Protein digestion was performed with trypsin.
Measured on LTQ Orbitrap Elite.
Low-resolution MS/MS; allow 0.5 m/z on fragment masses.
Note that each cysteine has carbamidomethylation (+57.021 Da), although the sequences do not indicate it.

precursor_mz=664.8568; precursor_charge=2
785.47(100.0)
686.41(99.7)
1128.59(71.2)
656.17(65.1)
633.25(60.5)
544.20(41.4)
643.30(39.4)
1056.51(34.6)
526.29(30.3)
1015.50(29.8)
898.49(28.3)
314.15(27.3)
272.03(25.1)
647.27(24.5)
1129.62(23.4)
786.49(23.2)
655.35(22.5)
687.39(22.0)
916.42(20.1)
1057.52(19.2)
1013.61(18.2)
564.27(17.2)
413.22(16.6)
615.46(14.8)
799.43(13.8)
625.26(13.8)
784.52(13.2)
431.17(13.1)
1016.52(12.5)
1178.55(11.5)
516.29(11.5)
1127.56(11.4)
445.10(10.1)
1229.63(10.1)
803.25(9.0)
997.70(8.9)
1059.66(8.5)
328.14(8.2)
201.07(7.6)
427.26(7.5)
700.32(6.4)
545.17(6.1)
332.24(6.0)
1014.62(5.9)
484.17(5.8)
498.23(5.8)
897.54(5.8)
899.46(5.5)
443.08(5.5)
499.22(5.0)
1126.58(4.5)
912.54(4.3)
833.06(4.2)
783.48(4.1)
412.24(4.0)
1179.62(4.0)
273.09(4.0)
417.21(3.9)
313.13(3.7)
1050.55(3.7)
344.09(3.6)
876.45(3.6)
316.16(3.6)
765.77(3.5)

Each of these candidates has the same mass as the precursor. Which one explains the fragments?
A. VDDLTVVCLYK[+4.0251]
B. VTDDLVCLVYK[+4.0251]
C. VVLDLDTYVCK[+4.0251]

Best fit: B
Per candidate, the matched b and y ions number 12 for A, 20 for B and 5 for C.

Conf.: confident
Marked peaks: y(2) +YK[+4.0251] = 314.15, y(3) +V = 413.22, y(4) +L = 526.29, y(5) +C = 686.41, y(6) +V = 785.47, y(7) +L = 898.49, y(8) +D = 1013.61, y(9) +D = 1128.59, y(10) +T = 1229.63, y(10)^2 = 615.46, b(2) +VT = 201.07, b(3) +D = 316.16, b(4) +D = 431.17, b(5) +L = 544.20, b(6) +V = 643.30, b(7) +C = 803.25, b(8) +L = 916.42, b(9) +V = 1015.50, b(10) +Y = 1178.55, y(8)-H2O^2 = 498.23, b(6)-H2O = 625.26, a(5) = 516.29, parent-H2O^2 = 656.17, b(5) M+1 = 545.17, y(5) M+1 = 687.39, y(6) M+1 = 786.49, y(7) M+1 = 899.46, y(8) M+1 = 1014.62, b(9) M+1 = 1016.52, y(9) M+1 = 1129.62, b(10) M+1 = 1179.62